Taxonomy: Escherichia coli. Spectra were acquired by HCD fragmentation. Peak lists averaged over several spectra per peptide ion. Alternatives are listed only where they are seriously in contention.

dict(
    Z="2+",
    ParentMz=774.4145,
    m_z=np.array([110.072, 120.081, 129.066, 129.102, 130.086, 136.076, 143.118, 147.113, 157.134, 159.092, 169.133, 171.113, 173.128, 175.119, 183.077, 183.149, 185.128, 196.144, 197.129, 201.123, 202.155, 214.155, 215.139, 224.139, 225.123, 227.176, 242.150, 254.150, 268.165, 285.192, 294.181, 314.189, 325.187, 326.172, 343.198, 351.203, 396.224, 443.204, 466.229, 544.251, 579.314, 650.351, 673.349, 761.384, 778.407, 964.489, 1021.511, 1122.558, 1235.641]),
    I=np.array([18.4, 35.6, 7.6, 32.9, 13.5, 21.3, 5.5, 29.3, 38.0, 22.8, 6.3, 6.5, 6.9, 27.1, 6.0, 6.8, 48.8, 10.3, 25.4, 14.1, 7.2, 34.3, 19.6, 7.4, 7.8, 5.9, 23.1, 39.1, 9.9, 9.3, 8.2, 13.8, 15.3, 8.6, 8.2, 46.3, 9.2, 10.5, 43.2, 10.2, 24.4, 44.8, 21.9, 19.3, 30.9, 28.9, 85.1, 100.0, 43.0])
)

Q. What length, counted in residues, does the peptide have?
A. A total of 14 residues.

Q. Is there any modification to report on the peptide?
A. No.

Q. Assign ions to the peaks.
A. {"y1+ +K": 147.113, "y2+ +F": 294.181, "y3+ +G": 351.203, "y4+ +D": 466.229, "y5+ +I": 579.314, "y6+ +A": 650.351, "y7+ +Q": 778.407, "y8+ +W": 964.489, "y9+ +G": 1021.511, "y10+ +T": 1122.558, "y11+ +L": 1235.641, "b2+ +LA": 185.128, "y1-H2O+": 129.102, "y1-NH3+": 130.086, "y7-NH3+": 761.384, "y12-H2O++": 673.349, "a2+": 157.134, "a3+": 285.192, "internal-LT-H2O": 197.129, "internal-QL-CO": 214.155, "internal-LT": 215.139, "internal-QL": 242.150, "internal-QLT-H2O": 325.187, "internal-QLT": 343.198, "internal-GWQA": 443.204, "immonium F": 120.081, "immonium W": 159.092}

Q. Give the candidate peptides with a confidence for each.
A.
1. LAQLTGWQAIDGFK, 0.99